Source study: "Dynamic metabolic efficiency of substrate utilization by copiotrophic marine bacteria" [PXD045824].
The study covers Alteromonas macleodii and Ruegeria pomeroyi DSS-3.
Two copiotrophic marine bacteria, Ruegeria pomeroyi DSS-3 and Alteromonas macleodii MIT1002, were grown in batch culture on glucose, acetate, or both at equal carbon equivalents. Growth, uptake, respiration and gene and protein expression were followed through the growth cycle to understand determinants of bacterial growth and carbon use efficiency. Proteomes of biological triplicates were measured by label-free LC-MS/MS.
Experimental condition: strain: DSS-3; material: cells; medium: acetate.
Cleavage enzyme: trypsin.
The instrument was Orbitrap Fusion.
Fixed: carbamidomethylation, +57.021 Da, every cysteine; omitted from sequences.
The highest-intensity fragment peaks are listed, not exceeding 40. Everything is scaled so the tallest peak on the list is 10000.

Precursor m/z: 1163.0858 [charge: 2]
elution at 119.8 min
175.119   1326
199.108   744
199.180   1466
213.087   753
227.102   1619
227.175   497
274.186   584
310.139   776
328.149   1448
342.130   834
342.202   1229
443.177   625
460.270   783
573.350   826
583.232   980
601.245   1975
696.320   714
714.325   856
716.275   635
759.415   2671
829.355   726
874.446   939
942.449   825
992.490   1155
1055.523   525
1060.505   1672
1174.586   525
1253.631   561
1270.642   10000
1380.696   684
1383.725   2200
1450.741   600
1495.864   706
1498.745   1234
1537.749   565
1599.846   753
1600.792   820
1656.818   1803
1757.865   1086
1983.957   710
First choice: IIDPETGTDLPLGEDGELWVR
How sure: 0.99
PTMs: none; Elemental formula: C103H161N25O36; Precursor error: +1.5 ppm; Source protein: 4-coumarate:CoA ligase (fadD, Q5LVA1); Protein positions: 365-385; Organism: Ruegeria pomeroyi; Precursor neutral mass: 2324.157 Da; Stretches of unproven order: P4-E5, G7-T8, P11-L12, G13-E14, G16-E17
Peak identities:
- y1, 175.119
- y2, 274.186
- y3, 460.270
- y4, 573.350
- y6, 759.415
- y7, 874.446
- y9, 1060.505
- y11, 1270.642
- y12, 1383.725
- y13, 1498.745
- y15, 1656.818
- y16, 1757.865
- y18, 1983.957
- y18^2, 992.490
- b2, 227.175
- b3, 342.202
- b9, 942.449
- b10, 1055.523
- a2, 199.180
- internal PE-CO, 199.108
- internal DP, 213.087
- internal PE, 227.102
- internal PET-H2O, 310.139
- internal PET, 328.149
- internal DPE, 342.130
- internal DPET, 443.177
- internal PETGTD, 601.245